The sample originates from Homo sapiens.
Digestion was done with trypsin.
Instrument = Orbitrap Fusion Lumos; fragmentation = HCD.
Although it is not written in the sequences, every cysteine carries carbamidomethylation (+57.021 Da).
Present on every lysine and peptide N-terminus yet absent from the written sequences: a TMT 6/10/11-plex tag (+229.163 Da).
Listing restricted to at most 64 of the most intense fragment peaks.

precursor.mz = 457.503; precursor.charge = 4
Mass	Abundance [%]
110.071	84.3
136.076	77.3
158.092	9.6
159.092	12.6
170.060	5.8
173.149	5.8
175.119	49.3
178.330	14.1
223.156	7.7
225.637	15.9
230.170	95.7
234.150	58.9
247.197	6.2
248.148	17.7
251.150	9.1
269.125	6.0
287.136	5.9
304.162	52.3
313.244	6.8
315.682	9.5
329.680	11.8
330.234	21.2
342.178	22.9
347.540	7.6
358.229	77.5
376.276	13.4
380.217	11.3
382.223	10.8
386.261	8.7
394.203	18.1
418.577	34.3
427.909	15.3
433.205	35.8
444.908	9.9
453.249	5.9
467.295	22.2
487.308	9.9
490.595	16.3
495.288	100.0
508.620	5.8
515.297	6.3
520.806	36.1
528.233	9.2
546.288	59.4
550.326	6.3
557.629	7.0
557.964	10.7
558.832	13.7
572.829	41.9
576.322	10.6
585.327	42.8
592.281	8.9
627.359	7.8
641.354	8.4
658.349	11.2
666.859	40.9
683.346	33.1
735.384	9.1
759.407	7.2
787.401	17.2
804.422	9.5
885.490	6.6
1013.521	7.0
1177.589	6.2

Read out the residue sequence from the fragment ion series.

The precursor sits at m/z 457.503 with charge 4+, so the neutral mass is 1825.983 Da.

From a start of water plus a proton (19.018), the y ions read from the C-terminal end:
y1 175.119: +156.101 = R
y2 304.162: +129.043 = E
y3 433.205: +129.043 = E
y4 546.288: +113.083 = L/I
y5 683.346: +137.058 = H
Remaining mass between the last y ion and MH+: 1143.64 = a gap that this step does not resolve

Stepping through the b ions from the N-terminus, beginning from a proton (1.007):
b1 358.229: +357.222 = Q with the terminal +229.16
b2 495.288: +137.059 = H
b3 658.349: +163.061 = Y
b4 787.401: +129.052 = E

Across the two ladders, b 787.401 to the complement of y 683.346: 357.25 = K(+229.16)

The match is QHYEKHLEER (calculated mass 1825.984 Da). Note that the steps do not separate L from I.

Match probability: 99%
Labelled peaks: b2 at 495.288, whole tag at 230.170, H immonium at 110.071, b1 at 358.229, Y immonium at 136.076, y4 at 546.288, y2 at 304.162, y1 at 175.119, y7 2+ at 585.327, b5 2+ at 572.829, y8 2+ at 666.859, y6 2+ at 520.806, y3 at 433.205, y5 at 683.346, y5 2+ at 342.178, a2 at 467.295, a1 at 330.234, b4 2+ at 394.203, b2 2+ at 248.148, b4 at 787.401, y9 3+ at 490.595, b6 3+ at 427.909, b3 2+ at 329.680, b3 at 658.349, b5 3+ at 382.223, y7-H2O 2+ at 576.322, y8 3+ at 444.908, internal EK at 487.308, y1-NH3 at 158.092, y9 2+ at 735.384, internal HL at 251.150, b6 2+ at 641.354, internal HL-CO at 223.156, y6 3+ at 347.540, precursor-NH3 4+ at 453.249, y2-NH3 at 287.136, b8 3+ at 508.620